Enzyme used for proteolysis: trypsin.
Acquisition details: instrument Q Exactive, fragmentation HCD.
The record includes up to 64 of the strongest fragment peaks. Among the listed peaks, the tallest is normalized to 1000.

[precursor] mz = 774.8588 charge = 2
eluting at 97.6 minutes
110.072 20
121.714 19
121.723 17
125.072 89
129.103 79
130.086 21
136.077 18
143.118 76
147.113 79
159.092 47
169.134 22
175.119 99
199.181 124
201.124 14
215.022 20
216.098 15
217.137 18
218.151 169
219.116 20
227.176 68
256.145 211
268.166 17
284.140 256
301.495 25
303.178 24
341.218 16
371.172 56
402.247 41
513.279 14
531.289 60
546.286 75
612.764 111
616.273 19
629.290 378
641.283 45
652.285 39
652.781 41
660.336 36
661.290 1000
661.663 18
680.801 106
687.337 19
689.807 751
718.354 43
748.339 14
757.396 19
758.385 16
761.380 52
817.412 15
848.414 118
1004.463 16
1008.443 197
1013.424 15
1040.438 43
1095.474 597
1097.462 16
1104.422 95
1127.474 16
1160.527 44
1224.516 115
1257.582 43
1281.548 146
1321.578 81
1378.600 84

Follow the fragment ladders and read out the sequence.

Precursor at m/z 774.8588 and 2+, hence neutral mass 1547.703 Da.

Beginning at water plus a proton (19.018), read the y ions from the C-terminus:
y1 175.119: +156.101 = R
y2 303.178: +128.059 = Q
y3 402.247: +99.069 = V
y4 531.289: +129.042 = E
y5 660.336: +129.047 = E
y6 761.380: +101.044 = T
y7 848.414: +87.034 = S
y8 1008.443: +160.029 = C(+57.02)
y9 1095.474: +87.031 = S
y10 1281.548: +186.074 = W
y11 1378.600: +97.052 = P
What is left from the last y ion to MH+: 170.11 = a gap that may be A + V, or G + L/I (this step gives no order)

These steps get as far as {170.11}PWSC[+57.0215]STEEVQR, leaving the gaps open.

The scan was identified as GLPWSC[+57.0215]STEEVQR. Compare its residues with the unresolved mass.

170.11: GL, 170.106 by calculation
Whole peptide: calculated 1547.704 Da, measured 1547.703.

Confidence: 99%
Identified fragments: y1 +R (175.12); y2 +Q (303.18); y3 +V (402.25); y4 +E (531.29); y5 +E (660.34); y6 +T (761.38); y7 +S (848.41); y8 +C[+57.0215] (1008.44); y9 +S (1095.47); y10 +W (1281.55); y10^2 (641.28); y11 +P (1378.60); y11^2 (689.81); b3 +GLP (268.17); y4-18 (513.28); y11-18^2 (680.80); a2 (143.12); internal-PW-28 (256.15); internal-PW (284.14); internal-PWS (371.17); W immonium (159.09)